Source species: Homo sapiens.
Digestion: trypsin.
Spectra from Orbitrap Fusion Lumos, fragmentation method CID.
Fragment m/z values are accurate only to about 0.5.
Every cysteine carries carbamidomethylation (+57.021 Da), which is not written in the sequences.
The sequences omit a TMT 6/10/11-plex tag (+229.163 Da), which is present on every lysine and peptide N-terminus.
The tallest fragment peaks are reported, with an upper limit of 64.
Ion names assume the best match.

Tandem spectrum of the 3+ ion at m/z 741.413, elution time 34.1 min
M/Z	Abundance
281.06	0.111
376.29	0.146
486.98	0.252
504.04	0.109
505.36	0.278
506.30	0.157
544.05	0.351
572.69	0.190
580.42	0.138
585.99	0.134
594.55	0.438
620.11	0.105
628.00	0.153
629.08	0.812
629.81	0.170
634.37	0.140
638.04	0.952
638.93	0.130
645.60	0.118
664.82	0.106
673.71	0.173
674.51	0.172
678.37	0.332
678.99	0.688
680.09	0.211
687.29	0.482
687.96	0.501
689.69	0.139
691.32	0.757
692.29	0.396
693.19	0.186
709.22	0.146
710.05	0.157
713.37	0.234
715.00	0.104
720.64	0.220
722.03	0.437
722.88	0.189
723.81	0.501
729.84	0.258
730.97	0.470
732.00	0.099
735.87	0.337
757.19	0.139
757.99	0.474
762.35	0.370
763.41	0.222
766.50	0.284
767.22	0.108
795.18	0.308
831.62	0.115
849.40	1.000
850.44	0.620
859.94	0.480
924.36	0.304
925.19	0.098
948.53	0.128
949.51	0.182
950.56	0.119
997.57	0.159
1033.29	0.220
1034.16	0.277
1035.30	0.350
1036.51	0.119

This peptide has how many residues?
The peptide is 16 residues long.

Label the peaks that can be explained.
- y1, 376.29
- b6++, 486.98
- y2, 505.36
- b7++, 544.05
- b8++, 594.55
- y3, 634.37
- b9++, 638.04
- b10++, 687.29
- y4, 691.32
- y4 isotope, 692.29
- b11-H2O++, 722.03
- b11++, 730.97
- y5, 762.35
- y5 isotope, 763.41
- b12++, 766.50
- b13++, 795.18
- y6, 849.40
- y6 isotope, 850.44
- b14++, 859.94
- b15++, 924.36
- y7, 948.53

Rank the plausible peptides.
KGAAGENTSVSAGEEK (high)

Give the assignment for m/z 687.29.
Assignment for m/z 687.29: b10++, i.e. the first 10 residues (KGAAGENTSV), charge 2+.